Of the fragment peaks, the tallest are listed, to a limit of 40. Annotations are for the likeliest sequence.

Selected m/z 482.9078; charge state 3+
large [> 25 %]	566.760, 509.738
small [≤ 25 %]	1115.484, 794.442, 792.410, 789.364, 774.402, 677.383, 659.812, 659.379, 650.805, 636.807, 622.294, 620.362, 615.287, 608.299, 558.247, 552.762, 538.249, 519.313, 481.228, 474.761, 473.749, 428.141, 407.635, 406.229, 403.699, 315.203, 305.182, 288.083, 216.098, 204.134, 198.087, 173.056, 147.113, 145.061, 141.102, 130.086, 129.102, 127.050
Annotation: y1 147.113, y3 315.203, b6++ 403.699, b8++ 509.738, b9++ 566.760, b10++ 615.287, b11++ 650.805, y1-H2O 129.102, y1-NH3 130.086, b6-NH3 789.364, b9-NH3 1115.484, b9-NH3++ 558.247
Suggested sequence: [Carbamidomethyl]-GRYSREPDNPAK (speculative, 20%) / GRYSRE[Carbamidomethyl]PDNPAK (speculative, 10%) / other (fair, 70%)
Measured neutral mass: 1445.702 Da

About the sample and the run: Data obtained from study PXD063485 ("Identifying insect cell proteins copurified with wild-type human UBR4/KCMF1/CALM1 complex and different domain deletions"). Species sampled: Trichoplusia ni. Experimental condition: strain: High Five cells; material: purified recombinant human UBR4/KCMF1/CALM1 complex with copurified insect proteins; extract: HisTrap affinity and size-exclusion purification. The digesting enzyme was trypsin. MS/MS on Orbitrap Exploris 480, fragmentation by HCD.